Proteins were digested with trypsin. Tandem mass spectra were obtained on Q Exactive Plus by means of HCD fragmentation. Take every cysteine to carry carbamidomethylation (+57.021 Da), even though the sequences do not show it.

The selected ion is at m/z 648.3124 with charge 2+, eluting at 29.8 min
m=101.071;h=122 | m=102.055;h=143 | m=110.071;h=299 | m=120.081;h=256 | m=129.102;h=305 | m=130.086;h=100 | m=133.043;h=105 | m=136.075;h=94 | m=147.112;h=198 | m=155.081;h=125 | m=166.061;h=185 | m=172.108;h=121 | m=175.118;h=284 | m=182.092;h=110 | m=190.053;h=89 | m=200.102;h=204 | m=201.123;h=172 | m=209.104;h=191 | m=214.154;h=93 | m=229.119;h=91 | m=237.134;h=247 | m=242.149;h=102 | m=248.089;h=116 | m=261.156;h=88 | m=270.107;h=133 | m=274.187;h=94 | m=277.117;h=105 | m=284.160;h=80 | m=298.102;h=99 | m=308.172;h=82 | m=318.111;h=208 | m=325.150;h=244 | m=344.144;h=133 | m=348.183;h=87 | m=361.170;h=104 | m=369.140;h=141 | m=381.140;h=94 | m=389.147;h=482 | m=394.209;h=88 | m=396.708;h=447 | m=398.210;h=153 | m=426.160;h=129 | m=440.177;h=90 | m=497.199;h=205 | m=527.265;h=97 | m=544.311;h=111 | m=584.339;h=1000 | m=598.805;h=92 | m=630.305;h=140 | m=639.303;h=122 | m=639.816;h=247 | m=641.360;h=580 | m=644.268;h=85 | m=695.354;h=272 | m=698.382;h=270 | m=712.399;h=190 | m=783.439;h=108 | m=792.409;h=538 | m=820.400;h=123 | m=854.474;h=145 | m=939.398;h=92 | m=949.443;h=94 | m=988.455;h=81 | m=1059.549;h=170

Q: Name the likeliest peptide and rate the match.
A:
1. QAFEADVHHNK	99%

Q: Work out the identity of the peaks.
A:
y1-H2O 129.102
immonium H 110.071
immonium F 120.081
b2 200.102
y1 147.112
y3 398.210
immonium E 102.055
y7 820.400
a1 101.071
p-H2O(2+) 639.303
a2 172.108
b2-H2O 182.092
y1-NH3 130.086
y8 949.443
y2 261.156
b6-H2O 644.268

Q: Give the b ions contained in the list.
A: b2.

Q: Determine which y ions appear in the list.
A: y1, y2, y3, y7 and y8.